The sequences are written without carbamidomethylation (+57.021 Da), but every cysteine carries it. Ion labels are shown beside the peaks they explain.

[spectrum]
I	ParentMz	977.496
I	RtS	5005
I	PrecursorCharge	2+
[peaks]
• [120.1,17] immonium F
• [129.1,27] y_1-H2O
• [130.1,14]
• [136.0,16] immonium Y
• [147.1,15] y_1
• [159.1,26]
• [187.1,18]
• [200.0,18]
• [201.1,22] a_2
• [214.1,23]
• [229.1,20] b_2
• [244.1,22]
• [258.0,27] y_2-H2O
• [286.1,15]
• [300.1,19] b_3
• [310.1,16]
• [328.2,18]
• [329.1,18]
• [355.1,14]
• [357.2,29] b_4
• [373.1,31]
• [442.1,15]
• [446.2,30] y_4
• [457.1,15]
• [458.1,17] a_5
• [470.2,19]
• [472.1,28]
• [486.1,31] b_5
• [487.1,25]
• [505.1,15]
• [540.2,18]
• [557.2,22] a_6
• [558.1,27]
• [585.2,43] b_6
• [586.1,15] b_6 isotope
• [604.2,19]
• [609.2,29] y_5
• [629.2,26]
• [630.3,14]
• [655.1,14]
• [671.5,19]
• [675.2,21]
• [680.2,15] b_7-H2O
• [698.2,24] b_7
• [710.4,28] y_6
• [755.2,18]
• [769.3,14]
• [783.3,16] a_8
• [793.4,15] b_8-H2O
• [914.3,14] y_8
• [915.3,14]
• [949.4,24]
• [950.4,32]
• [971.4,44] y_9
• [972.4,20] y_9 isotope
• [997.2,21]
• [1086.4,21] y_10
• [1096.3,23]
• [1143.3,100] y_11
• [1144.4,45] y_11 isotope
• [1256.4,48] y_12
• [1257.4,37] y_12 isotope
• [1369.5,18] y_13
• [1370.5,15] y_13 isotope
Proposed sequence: LDAGEVIIGDGGFTYGLEK (almost certain)
Mods: none
Elemental formula: C88H136N20O30
Intensity explained: 56%
Cleavages seen: 14 of 18

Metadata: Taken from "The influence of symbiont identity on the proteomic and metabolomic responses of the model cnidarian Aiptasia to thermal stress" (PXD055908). The sample originates from Exaiptasia diaphana. Peptides were produced with trypsin as the protease. The instrument was Orbitrap Fusion Lumos, and the fragmentation method was HCD. MS2 resolution: low (0.5 m/z tolerance).